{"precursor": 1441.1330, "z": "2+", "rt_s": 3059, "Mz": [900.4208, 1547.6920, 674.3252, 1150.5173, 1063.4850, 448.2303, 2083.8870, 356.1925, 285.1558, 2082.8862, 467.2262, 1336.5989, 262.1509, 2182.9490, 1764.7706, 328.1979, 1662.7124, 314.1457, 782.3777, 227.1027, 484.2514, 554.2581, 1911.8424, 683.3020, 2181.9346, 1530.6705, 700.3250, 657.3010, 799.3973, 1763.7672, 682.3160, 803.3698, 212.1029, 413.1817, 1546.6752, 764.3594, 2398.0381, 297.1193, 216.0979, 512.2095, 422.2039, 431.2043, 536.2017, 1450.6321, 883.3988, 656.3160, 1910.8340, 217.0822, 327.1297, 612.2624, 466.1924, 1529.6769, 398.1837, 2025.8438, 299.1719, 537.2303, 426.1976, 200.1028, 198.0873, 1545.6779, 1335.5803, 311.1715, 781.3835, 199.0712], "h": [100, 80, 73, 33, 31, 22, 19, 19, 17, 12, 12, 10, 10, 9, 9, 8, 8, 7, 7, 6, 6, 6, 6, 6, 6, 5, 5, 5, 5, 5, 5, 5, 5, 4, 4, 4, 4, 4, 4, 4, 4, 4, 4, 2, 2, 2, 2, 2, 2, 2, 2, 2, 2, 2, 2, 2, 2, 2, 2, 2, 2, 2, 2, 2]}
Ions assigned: 262.1509: y2, 448.2303: y3, 674.3252: y5, 803.3698: y6, 900.4208: y7, 1063.4850: y8, 1150.5173: y9, 1336.5989: y10, 1450.6321: y11, 1547.6920: y12, 1662.7124: y13, 1763.7672: y14, 1910.8340: y15, 2025.8438: y16, 2082.8862: y17, 2181.9346: y18, 2398.0381: y20, 285.1558: b3, 356.1925: b4, 484.2514: b5, 700.3250: b7, 799.3973: b8, 1545.6779: b15, 431.2043: y3-NH3, 656.3160: y5-H2O, 657.3010: y5-NH3, 883.3988: y7-NH3, 1529.6769: y12-H2O, 1530.6705: y12-NH3, 467.2262: b5-NH3, 554.2581: b6-NH3, 682.3160: b7-H2O, 683.3020: b7-NH3, 781.3835: b8-H2O, 328.1979: a4, 198.0873: internal-QS-H2O, 199.0712: internal-SE-H2O, 200.1028: internal-AQ, 212.1029: internal-PN, 216.0979: internal-QS, 217.0822: internal-SE, 227.1027: internal-PE, 299.1719: internal-LNA, 314.1457: internal-NAQ, 327.1297: internal-DPN, 398.1837: internal-PNW, 413.1817: internal-PEW, 1764.7706: y14 isotope, 2083.8870: y17 isotope, 2182.9490: y18 isotope
Proposed peptide: GLNAQSEVGDFTDPNWSYPEPEWSR
Confidence in the match: very likely
Runners-up: none
PTMs: none
Precursor error: -3.9 ppm
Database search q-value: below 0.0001
Source protein: TonB-dependent iron-siderophore receptor (VSAL_I0137, B6EP95)
Organism: Aliivibrio salmonicida

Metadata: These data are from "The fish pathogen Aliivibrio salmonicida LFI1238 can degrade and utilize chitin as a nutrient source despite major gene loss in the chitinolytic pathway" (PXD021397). This one is from Aliivibrio salmonicida LFI1238. The sample: strain: LFI1238; medium: minimal medium with 1% beta-chitin as sole carbon source; time: mid-exponential phase. Proteolysis was carried out with trypsin. The peptide ions were fragmented by HCD; the mass spectrometer was Q Exactive.